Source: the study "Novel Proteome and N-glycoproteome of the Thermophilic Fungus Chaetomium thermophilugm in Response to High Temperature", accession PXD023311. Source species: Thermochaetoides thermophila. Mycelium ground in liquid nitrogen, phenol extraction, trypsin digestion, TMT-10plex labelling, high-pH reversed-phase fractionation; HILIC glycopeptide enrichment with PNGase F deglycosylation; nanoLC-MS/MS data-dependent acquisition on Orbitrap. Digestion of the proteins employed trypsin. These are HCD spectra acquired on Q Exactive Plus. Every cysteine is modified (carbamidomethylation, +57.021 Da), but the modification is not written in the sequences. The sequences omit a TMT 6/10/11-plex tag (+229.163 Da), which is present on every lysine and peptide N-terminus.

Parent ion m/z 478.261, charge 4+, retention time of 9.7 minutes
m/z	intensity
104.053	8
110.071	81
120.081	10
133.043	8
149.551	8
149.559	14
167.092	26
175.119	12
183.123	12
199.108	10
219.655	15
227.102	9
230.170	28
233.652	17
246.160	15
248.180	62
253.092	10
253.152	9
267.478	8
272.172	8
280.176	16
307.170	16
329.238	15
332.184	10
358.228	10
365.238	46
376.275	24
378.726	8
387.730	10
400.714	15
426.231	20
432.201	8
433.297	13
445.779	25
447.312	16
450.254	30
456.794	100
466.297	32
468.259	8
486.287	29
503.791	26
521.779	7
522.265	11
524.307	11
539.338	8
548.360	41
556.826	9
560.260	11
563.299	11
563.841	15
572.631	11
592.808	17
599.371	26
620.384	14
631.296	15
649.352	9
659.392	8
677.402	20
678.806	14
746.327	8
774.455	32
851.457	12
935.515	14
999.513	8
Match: VHM(ox)LTGDHPETAK (0.99)
Calculated monoisotopic mass: 1909.0133 Da
Explained intensity: 34%
Bonds covered: 10 of 12
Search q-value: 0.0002
Precursor neutral mass: 1909.015 Da
Order taken from the database: T5-D7
Identified fragments:
104.053	8	imm. M
110.071	81	imm. H
120.081	10	unknown
133.043	8	unknown
149.551	8	unknown
149.559	14	unknown
167.092	26	unknown
175.119	12	unknown
183.123	12	unknown
199.108	10	unknown
219.655	15	unknown
227.102	9	unknown
230.170	28	whole tag
233.652	17	b2 2+
246.160	15	unknown
248.180	62	unknown
253.092	10	unknown
253.152	9	unknown
267.478	8	unknown
272.172	8	unknown
280.176	16	unknown
307.170	16	b3 2+
329.238	15	b1
332.184	10	unknown
358.228	10	unknown
365.238	46	unknown
376.275	24	y1
378.726	8	y5-H2O 2+
387.730	10	y5 2+
400.714	15	unknown
426.231	20	unknown
432.201	8	unknown
433.297	13	unknown
445.779	25	unknown
447.312	16	y2
450.254	30	unknown
456.794	100	unknown
466.297	32	b2
468.259	8	unknown
486.287	29	unknown
503.791	26	unknown
521.779	7	unknown
522.265	11	unknown
524.307	11	unknown
539.338	8	unknown
548.360	41	y3
556.826	9	unknown
560.260	11	unknown
563.299	11	unknown
563.841	15	unknown
572.631	11	unknown
592.808	17	y9 2+
599.371	26	unknown
620.384	14	unknown
631.296	15	unknown
649.352	9	y10 2+
659.392	8	y4-H2O
677.402	20	y4
678.806	14	unknown
746.327	8	unknown
774.455	32	y5
851.457	12	unknown
935.515	14	b7-CH4SO
999.513	8	b7